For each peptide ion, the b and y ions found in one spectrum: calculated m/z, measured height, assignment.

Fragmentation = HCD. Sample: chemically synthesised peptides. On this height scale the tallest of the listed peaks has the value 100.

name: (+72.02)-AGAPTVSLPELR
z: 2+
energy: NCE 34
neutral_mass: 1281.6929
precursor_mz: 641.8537
mass: [144.066, 175.119, 201.087, 272.124, 288.203, 369.177, 417.246, 470.225, 506.295, 514.298, 627.382, 714.414, 813.483, 914.531, 1011.583]
relInt: [18, 14, 86, 20, 21, 3, 2, 1, 13, 39, 11, 56, 36, 26, 100]
label: ["b1", "y1", "b2", "b3", "y2", "b4", "y3", "b5", "y9 2+", "y4", "y5", "y6", "y7", "y8", "y9"]

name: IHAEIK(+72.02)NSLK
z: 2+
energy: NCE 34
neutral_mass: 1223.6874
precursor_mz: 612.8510
mass: [147.113, 251.150, 260.197, 322.187, 331.198, 347.229, 382.719, 439.740, 451.230, 461.272, 483.256, 556.309, 564.314, 661.388, 764.430, 774.472, 878.473, 903.515, 965.505, 974.552, 1078.589, 1111.611]
relInt: [19, 100, 6, 21, 2, 9, 1, 1, 12, 16, 3, 73, 5, 16, 5, 15, 2, 30, 6, 98, 1, 5]
label: ["y1", "b2", "y2", "b3", "y5 2+", "y3", "b6 2+", "b7 2+", "b4", "y4", "b8 2+", "y9 2+", "b5", "y5", "b6", "y6", "b7", "y7", "b8", "y8", "b9", "y9"]

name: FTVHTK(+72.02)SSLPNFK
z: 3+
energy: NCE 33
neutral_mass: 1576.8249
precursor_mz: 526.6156
mass: [147.113, 249.123, 253.142, 294.181, 393.711, 408.224, 485.251, 505.277, 586.298, 615.828, 618.361, 665.362, 705.393, 715.886, 786.414, 792.425, 873.446, 960.479, 992.541, 1093.589, 1230.648, 1284.658]
relInt: [12, 10, 7, 22, 4, 12, 7, 100, 6, 30, 9, 9, 12, 16, 7, 23, 3, 4, 12, 24, 3, 1]
label: ["y1", "b2", "y4 2+", "y2", "b6 2+", "y3", "b4", "y4", "b5", "y10 2+", "y5", "y11 2+", "y6", "y12 2+", "b6", "y7", "b7", "b8", "y8", "y9", "y10", "b11"]

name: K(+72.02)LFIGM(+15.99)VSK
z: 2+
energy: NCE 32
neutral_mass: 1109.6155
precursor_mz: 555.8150
mass: [147.113, 234.145, 314.207, 389.712, 439.246, 461.276, 480.249, 537.270, 574.360, 631.381, 650.354, 778.417, 797.423, 877.485, 910.507]
relInt: [89, 16, 73, 2, 1, 49, 9, 64, 2, 1, 25, 2, 100, 1, 30]
label: ["y1", "y2", "b2", "b6 2+", "b7 2+", "b3", "y4", "y5", "b4", "b5", "y6", "b6", "y7", "b7", "y8"]

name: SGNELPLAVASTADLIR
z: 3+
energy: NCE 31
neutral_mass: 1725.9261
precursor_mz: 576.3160
mass: [175.119, 259.104, 388.146, 501.230, 516.314, 587.351, 598.283, 688.399, 711.367, 775.431, 782.404, 846.468, 881.473, 945.536]
relInt: [33, 46, 81, 5, 66, 55, 54, 17, 18, 58, 100, 64, 49, 16]
label: ["y1", "b3", "b4", "b5", "y4", "y5", "b6", "y6", "b7", "y7", "b8", "y8", "b9", "y9"]